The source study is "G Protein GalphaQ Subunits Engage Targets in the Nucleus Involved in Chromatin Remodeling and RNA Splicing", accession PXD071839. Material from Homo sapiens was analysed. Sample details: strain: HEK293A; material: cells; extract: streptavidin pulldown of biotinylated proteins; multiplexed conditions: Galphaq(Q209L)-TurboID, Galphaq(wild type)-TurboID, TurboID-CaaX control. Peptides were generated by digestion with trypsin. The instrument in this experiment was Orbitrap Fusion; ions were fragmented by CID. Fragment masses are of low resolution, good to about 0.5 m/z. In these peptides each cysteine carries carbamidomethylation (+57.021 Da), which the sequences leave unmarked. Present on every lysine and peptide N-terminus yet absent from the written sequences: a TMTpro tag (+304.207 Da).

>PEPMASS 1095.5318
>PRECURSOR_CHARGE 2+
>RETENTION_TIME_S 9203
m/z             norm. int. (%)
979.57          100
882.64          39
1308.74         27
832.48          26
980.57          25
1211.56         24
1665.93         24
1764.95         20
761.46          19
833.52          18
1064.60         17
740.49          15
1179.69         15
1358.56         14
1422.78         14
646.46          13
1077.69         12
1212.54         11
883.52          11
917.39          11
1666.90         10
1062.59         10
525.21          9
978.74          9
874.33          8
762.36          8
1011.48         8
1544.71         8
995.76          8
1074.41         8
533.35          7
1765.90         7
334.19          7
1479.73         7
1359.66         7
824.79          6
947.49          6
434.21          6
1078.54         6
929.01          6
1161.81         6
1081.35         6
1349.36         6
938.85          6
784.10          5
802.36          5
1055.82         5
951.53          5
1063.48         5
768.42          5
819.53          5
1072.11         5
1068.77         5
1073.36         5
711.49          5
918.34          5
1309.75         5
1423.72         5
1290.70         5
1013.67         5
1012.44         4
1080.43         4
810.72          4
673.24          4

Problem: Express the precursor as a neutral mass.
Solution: A neutral mass of 2189.049 Da follows from (m/z − 1.00728) × 2.

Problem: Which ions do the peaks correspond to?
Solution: 525.21 -> y4 | 711.49 -> y5 +W | 768.42 -> y6 +G | 882.64 -> y7 +N | 1011.48 -> y8 +E | 1211.56 -> y10 +IS | 1358.56 -> y11 +F | 1544.71 -> y13 +DA | 434.21 -> b1 +E | 533.35 -> b2 +V | 646.46 -> b3 +I | 761.46 -> b4 +D | 832.48 -> b5 +A | 979.57 -> b6 +F | 1179.69 -> b8 +IS | 1308.74 -> b9 +E | 1422.78 -> b10 +N | 1479.73 -> b11 +G | 1665.93 -> b12 +W | 1764.95 -> b13 +V | 1080.43 -> y9-H2O | 1081.35 -> y9-NH3 | 1161.81 -> b8-H2O | 1290.70 -> b9-H2O | 951.53 -> a6 | 1064.60 -> a7 | 762.36 -> b4 iso1 | 833.52 -> b5 iso1 | 883.52 -> y7 iso1 | 980.57 -> b6 iso1 | 1012.44 -> y8 iso1 | 1212.54 -> y10 iso1 | 1309.75 -> b9 iso1 | 1359.66 -> y11 iso1 | 1423.72 -> b10 iso1 | 1666.90 -> b12 iso1 | 1765.90 -> b13 iso1

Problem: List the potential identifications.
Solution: EVIDAFISENGWVEDY - firm

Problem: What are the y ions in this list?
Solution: y4, y5, y6, y7, y8, y10, y11 and y13.